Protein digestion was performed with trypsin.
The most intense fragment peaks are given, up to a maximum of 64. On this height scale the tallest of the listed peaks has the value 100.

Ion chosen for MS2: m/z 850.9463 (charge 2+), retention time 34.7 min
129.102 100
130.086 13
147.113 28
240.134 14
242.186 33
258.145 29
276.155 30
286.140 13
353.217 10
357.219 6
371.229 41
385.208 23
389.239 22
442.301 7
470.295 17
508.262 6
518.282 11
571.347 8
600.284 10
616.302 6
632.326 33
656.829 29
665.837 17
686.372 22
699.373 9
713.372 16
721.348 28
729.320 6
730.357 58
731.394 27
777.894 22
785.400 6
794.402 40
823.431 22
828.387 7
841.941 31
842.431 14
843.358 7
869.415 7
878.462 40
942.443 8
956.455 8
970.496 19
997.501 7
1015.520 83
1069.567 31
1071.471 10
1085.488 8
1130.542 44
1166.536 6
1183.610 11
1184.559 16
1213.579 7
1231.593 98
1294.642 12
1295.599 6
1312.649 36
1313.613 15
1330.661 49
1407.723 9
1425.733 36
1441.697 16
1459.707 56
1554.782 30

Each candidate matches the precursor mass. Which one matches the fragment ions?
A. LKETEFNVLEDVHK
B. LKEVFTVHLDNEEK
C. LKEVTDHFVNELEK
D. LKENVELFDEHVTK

Option: C; peptide: LKEVTDHFVNELEK. Matched fragment ions of the b and y series: 10 for A, 16 for B, 32 for C and 11 for D.

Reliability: 99%
Labelled peaks: y1-H2O 129.10, y10 1231.59, y8 1015.52, y12²⁺ 730.36, y12 1459.71, y11 1330.66, y9 1130.54, b3 371.23, y13²⁺ 794.40, y7 878.46, b11 1312.65, b12 1425.73, y5 632.33, b2 242.19, b9 1069.57, parent-H2O²⁺ 841.94, b13 1554.78, y2 276.16, y2-H2O 258.15, b11²⁺ 656.83, y12-H2O²⁺ 721.35, y1 147.11, y6 731.39, b7 823.43, y3 389.24, b6 686.37, b13²⁺ 777.89, b8 970.50, y11²⁺ 665.84, b4 470.30, y12-H2O 1441.70, b12²⁺ 713.37, parent-NH3²⁺ 842.43, y1-NH3 130.09, b11-H2O 1294.64, b10 1183.61, y4 518.28, b3-H2O 353.22, b12-H2O 1407.72, b5 571.35, y10-H2O 1213.58, y8-H2O 997.50, a4 442.30, y10²⁺ 616.30, y8²⁺ 508.26, y13-H2O²⁺ 785.40